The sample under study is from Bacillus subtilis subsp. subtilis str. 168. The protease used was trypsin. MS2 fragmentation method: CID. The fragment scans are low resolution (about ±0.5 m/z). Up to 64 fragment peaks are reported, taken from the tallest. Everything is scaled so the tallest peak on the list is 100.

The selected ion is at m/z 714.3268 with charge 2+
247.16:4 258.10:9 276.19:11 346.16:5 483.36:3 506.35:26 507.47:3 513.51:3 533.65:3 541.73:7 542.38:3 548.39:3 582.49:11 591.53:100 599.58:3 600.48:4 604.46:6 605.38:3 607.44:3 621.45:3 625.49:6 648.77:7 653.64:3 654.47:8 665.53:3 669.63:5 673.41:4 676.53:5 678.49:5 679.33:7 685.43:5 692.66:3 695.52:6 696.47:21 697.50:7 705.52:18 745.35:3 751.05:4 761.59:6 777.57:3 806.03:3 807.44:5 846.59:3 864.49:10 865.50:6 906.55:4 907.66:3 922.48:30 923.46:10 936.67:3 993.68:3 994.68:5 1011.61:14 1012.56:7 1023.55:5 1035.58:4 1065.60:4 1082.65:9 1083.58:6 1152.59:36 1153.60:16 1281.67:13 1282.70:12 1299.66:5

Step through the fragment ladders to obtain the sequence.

The precursor m/z of 714.3268 at charge 2+ translates to a neutral mass of 1426.639 Da.

y series, reading in from the C-terminus, initial value water plus a proton (19.018):
y2 276.19: +257.17 = maybe A + W, or C(+57.02) + P, or E + K/Q, or R + T; order not shown
y4 506.35: +230.16 = maybe D + D, or E + T, or M + V; order not shown
y5 621.45: +115.10 = D
y6 777.57: +156.12 = R
y7 864.49: +86.92 = S
y8 1011.61: +147.12 = F
y9 1082.65: +71.04 = A
The whole peptide (MH+) lies 345.00 above the last y ion, matching an unresolved gap

The b series is read from the N-terminus and starts from a proton (1.007):
b2 247.16: +246.15 = maybe D + M, or F + V, or M(+15.99) + V; order not shown
b3 346.16: +99.00 = V
b(n) 807.44: +461.28 = an unresolved gap
b(n) 922.48: +115.04 = D
b(n) 1023.55: +101.07 = T
b(n) 1152.59: +129.04 = E
b(n) 1281.67: +129.08 = E
What is left from the last b ion to MH+ less water: 127.97 = K/Q

Sequence with mass gaps: [gap 246.15]VAFSRDTEE(K/Q).

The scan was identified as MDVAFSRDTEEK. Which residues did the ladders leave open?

246.15 = MD (calculated 246.067)
The whole peptide comes to 1426.640 Da, against 1426.639 measured.

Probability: 99%
Assigned peaks: 276.19 (y2) | 506.35 (y4) | 621.45 (y5) | 777.57 (y6) | 864.49 (y7) | 1011.61 (y8) | 1082.65 (y9) | 591.53 (y10²⁺) | 247.16 (b2) | 346.16 (b3) | 807.44 (b7) | 922.48 (b8) | 1023.55 (b9) | 1152.59 (b10) | 1281.67 (b11) | 1065.60 (y9-NH3) | 582.49 (y10-H2O²⁺) | 705.52 (precursor-H2O²⁺) | 507.47 (y4+i) | 865.50 (y7+i) | 923.46 (b8+i) | 1012.56 (y8+i) | 1083.58 (y9+i) | 1153.60 (b10+i) | 1282.70 (b11+i)